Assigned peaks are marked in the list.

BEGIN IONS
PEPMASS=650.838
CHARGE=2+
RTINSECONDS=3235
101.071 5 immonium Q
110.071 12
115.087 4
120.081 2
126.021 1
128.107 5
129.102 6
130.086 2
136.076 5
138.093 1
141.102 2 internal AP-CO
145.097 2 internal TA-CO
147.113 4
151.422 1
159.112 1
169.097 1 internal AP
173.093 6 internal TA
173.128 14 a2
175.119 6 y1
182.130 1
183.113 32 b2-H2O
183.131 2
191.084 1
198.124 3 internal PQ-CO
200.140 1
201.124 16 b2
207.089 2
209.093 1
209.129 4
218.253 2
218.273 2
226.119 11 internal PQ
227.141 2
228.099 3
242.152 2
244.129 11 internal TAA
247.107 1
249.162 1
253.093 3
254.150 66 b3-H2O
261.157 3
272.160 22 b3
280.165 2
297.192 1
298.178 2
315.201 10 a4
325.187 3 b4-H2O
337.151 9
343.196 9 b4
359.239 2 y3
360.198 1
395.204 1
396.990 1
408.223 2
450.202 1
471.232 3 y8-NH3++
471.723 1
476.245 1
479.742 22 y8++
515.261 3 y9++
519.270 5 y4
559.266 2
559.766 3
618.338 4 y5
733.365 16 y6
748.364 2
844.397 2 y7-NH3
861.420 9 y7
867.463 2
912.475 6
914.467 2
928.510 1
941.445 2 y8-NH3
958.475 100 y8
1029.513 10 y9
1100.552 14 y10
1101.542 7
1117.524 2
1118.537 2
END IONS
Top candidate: VTAAPQS[+27.9949]VC[+57.0215]ALR
Certainty: highly likely
Modified residues: formylation on S7 and carbamidomethylation on C9
Formula: C54H93N17O18S
Bonds covered: 9 of 11
Protein match: Alpha-2-macroglobulin (A2M, P01023)
Position in protein: 587-598
Organism: Homo sapiens
Precursor neutral mass: 1299.661 Da
Order not fixed by the main ion series: V1-T2, A10-L11

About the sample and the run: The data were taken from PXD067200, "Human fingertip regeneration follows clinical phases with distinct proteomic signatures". In terms of species, the sample is from Homo sapiens. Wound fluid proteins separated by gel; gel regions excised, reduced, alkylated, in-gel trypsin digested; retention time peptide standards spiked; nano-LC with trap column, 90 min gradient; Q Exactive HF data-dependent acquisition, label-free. The sample: material: wound fluid; clinical group: fingertip amputation wound; treatment: silicone finger cap. The protein sample was treated with trypsin for digestion. MS/MS acquired on Q Exactive HF.